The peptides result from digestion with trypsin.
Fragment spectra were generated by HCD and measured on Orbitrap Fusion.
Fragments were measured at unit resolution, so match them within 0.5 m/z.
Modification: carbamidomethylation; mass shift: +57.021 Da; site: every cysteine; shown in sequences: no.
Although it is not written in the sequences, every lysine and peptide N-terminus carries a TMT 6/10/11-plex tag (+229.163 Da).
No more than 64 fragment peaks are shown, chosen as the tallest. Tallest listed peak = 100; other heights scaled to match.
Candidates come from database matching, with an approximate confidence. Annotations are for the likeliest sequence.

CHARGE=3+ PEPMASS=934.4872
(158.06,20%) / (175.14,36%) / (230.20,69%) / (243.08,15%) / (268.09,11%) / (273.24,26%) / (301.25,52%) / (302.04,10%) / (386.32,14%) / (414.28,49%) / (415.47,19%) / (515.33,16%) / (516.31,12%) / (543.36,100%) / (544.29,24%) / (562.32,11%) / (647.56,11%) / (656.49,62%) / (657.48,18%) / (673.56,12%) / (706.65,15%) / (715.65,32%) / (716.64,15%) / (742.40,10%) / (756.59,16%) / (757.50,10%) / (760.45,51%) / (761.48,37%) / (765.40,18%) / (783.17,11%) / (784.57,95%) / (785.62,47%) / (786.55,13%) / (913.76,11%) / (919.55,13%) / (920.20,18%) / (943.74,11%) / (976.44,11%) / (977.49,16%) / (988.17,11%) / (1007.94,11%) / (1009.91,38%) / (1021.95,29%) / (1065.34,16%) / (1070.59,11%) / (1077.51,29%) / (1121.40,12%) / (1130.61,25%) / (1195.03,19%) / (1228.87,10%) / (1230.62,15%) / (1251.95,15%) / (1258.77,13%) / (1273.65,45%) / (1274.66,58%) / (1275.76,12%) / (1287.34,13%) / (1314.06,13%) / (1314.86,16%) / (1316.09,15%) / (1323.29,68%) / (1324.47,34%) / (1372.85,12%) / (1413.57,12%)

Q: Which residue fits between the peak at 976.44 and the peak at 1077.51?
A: The two peaks differ by 101.07; this matches threonine (T), residue mass 101.05.

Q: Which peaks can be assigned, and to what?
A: [(175.14, "y1"), (562.32, "y5"), (760.45, "y7"), (976.44, "y9"), (1077.51, "y10"), (1273.65, "y12"), (715.65, "y13^2"), (1009.91, "y19^2"), (673.56, "y19^3"), (1195.03, "y22^2"), (301.25, "b1"), (414.28, "b2"), (543.36, "b3"), (656.49, "b4"), (784.57, "b5"), (1372.85, "b11"), (765.40, "b12^2"), (913.76, "b15^2"), (1021.95, "b17^2"), (1314.06, "b23^2"), (742.40, "y7-H2O"), (273.24, "a1"), (386.32, "a2"), (515.33, "a3"), (415.47, "b2 iso1"), (657.48, "b4 iso1"), (785.62, "b5 iso1")]

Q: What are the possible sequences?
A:
  ALELQPSTSTDRPVTSEPTSQATR | confident, 99%

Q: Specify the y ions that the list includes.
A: y1, y5, y7, y9, y10, y12, y13, y19 and y22.

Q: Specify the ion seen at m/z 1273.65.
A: Peak m/z 1273.65 -> y12: the last 12 residues (PVTSEPTSQATR), charge 1+.